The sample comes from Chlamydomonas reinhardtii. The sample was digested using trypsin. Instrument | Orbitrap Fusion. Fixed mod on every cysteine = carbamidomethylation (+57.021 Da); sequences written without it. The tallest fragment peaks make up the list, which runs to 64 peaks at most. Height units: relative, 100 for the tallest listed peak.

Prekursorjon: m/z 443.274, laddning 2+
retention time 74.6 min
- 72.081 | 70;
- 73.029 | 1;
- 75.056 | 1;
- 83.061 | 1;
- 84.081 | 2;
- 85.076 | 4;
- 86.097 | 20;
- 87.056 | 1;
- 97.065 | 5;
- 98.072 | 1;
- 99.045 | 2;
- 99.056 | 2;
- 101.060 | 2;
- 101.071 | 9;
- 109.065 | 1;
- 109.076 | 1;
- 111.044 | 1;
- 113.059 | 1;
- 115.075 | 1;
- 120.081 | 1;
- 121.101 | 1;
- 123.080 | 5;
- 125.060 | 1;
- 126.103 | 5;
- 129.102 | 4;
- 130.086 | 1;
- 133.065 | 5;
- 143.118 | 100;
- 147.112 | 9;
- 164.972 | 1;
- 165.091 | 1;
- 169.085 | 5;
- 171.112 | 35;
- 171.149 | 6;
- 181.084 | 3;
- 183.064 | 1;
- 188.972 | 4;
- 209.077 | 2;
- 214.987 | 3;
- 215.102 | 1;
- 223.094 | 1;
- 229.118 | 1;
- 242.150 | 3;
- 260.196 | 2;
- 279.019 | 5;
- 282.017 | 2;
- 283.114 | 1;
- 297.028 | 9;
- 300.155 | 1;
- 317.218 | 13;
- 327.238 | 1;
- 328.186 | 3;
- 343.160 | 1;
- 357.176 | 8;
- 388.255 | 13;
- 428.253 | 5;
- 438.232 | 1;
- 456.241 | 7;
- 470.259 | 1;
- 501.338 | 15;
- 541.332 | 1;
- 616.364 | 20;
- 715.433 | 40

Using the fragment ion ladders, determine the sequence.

Precursor (2+) at m/z 443.274: neutral mass 884.533 Da.

y series, reading in from the C-terminus, initial value water plus a proton (19.018):
y1 147.112: +128.094 = K
y2 260.196: +113.084 = L/I
y3 317.218: +57.022 = G
y4 388.255: +71.037 = A
y5 501.338: +113.083 = L/I
y6 616.364: +115.026 = D
y7 715.433: +99.069 = V
Last y ion to whole peptide (MH+): 170.11 = a gap, perhaps A + V, or G + L/I

Reading, N- to C-terminus: [gap 170.11]VDLAGLK (unresolved stretches are given as masses). Leu and Ile weigh the same, so both are written L.

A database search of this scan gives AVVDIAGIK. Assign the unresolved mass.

AV accounts for the 170.11 gap (calc. 170.106).
Calculated mass 884.533 Da; observed 884.533 Da.

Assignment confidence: 99%
Labelled peaks: [(147.112, "y1"), (260.196, "y2"), (317.218, "y3"), (388.255, "y4"), (501.338, "y5"), (616.364, "y6"), (715.433, "y7"), (171.112, "b2"), (129.102, "y1-H2O"), (130.086, "y1-NH3"), (143.118, "a2"), (215.102, "VD internal"), (229.118, "DI internal"), (242.150, "IAG internal"), (300.155, "DIA internal"), (328.186, "VDI internal"), (357.176, "DIAG internal"), (72.081, "immonium V"), (84.081, "immonium K-NH3"), (86.097, "immonium L/I")]